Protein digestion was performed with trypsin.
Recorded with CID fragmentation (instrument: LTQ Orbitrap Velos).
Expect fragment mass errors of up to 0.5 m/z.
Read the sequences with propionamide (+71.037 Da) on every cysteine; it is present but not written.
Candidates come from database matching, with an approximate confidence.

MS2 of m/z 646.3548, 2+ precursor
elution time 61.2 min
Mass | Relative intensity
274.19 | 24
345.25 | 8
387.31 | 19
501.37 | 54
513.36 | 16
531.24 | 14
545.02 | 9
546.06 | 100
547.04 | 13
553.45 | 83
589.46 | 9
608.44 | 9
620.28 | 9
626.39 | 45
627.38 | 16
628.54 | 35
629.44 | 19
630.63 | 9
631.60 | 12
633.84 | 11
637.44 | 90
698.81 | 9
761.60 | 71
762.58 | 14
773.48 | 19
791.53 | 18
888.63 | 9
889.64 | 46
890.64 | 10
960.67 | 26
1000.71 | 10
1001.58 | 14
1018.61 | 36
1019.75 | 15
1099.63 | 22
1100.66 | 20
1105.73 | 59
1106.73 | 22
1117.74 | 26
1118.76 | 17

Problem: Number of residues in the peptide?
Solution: It contains 11 residues.

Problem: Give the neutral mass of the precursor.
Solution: The value is 1290.695 Da, the product of (m/z − 1.00728) and 2.

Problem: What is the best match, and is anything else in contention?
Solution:
1. SVSEQIFNLVR (firm, 99%)

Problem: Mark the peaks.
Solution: b3 or y2 at 274.19; y3 at 387.31; y4 at 501.37; b5-H2O at 513.36; b5 at 531.24; y9^2 at 553.45; b6-H2O at 626.39; p-H2O^2 at 637.44; y6 at 761.60; y6 13C at 762.58; b7-H2O at 773.48; b7 at 791.53; y7 at 889.64; y7 13C at 890.64; b9-H2O or y8-H2O at 1000.71; b9-NH3 or y8-NH3 at 1001.58; y8 at 1018.61; y8 13C at 1019.75; b10-H2O at 1099.63; y9 at 1105.73; y9 13C at 1106.73; b10 at 1117.74; b10 13C at 1118.76

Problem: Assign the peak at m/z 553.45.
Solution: The identity of the m/z 553.45 peak is y9^2: the last 9 residues (SEQIFNLVR), charge 2+.

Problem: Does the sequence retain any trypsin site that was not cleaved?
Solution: No missed sites.